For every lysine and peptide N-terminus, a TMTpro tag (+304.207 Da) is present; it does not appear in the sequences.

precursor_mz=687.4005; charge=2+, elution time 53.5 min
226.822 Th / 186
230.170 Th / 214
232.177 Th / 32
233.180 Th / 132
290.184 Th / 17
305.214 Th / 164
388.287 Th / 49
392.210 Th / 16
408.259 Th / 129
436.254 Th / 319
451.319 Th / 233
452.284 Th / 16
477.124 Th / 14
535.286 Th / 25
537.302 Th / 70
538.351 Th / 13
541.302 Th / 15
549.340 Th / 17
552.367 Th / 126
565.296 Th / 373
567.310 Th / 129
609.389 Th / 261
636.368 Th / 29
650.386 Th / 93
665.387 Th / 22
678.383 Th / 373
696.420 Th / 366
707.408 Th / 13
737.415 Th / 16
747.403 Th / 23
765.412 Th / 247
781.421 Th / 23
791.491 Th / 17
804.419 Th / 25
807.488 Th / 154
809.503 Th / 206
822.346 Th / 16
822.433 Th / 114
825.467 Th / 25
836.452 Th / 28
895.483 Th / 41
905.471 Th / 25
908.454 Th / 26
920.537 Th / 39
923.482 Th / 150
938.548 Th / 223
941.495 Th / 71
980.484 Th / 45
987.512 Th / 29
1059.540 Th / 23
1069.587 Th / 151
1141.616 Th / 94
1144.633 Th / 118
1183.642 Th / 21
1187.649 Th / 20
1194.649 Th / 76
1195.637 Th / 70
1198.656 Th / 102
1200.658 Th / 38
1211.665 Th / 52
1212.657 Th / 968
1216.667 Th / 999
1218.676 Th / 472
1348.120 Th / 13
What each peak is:
451.319  y(1)
552.367  y(2)
609.389  y(3)
696.420  y(4)
809.503  y(5)
938.548  y(6)
436.254  b(1)
565.296  b(2)
678.383  b(3)
765.412  b(4)
822.433  b(5)
923.482  b(6)
791.491  y(5)-18
920.537  y(6)-18
747.403  b(4)-18
804.419  b(5)-18
905.471  b(6)-18
408.259  a(1)
537.302  a(2)
650.386  a(3)
737.415  a(4)
895.483  a(6)
305.214  tag ion
Leading candidate: MELSGTK
How sure: almost certain, 99%

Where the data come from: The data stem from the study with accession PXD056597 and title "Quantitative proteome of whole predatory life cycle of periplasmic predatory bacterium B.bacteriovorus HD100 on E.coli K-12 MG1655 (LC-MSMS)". Sample organism: Bdellovibrio bacteriovorus HD100. Enzyme used for proteolysis: trypsin. The mass spectrometer used for acquisition was Orbitrap Fusion Lumos.